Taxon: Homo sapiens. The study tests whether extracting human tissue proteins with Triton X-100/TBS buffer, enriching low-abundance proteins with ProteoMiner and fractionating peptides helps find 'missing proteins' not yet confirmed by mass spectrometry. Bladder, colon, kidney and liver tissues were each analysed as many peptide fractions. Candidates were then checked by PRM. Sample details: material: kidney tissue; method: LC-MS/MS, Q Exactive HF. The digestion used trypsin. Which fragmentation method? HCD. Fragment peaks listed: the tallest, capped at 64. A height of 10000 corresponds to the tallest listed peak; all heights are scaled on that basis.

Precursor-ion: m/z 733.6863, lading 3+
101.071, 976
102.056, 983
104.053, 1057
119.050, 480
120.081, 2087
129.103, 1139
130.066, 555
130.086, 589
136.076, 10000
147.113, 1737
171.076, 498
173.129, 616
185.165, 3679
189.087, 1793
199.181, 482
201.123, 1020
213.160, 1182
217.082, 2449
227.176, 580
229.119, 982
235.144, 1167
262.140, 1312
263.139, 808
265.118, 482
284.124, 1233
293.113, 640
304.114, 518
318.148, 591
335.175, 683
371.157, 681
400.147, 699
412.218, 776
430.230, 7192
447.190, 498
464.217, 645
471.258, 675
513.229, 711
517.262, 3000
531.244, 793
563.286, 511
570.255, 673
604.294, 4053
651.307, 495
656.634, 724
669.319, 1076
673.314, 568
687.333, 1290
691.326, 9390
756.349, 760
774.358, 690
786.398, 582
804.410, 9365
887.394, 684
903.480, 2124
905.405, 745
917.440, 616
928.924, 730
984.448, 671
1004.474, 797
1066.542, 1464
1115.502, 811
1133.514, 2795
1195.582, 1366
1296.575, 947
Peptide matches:
1. SESGGLGVSMVEYVLSSSPADK (confidence 99%)
Modifications: none; Precursor mass error: -1.9 ppm; Observed mass: 2198.037 Da
Peak labels: 102.056 immonium E; 104.053 immonium M; 129.103 y1-18; 130.086 y1-17; 136.076 immonium Y; 147.113 y1; 173.129 internal-LS-28; 185.165 internal-VL-28; 189.087 a2; 201.123 internal-LS; 213.160 internal-VL; 217.082 b2; 229.119 internal-VE; 235.144 internal-YV-28; 262.140 y2; 263.139 internal-YV; 265.118 internal-EY-28; 284.124 internal-PAD; 293.113 internal-EY; 304.114 b3; 318.148 internal-VSM; 371.157 internal-SPAD; 400.147 b5-18; 412.218 y4-18; 430.230 y4; 447.190 internal-SMVE; 513.229 b6-18; 517.262 y5; 531.244 b6; 570.255 b7-18; 604.294 y6; 669.319 b8-18; 673.314 y7-18; 687.333 b8; 691.326 y7; 756.349 b9-18; 774.358 b9; 786.398 y8-18; 804.410 y8; 887.394 b10-18; 903.480 y9; 905.405 b10; 1004.474 b11; 1066.542 y10; 1115.502 b12-18; 1133.514 b12; 1195.582 y11; 1296.575 b13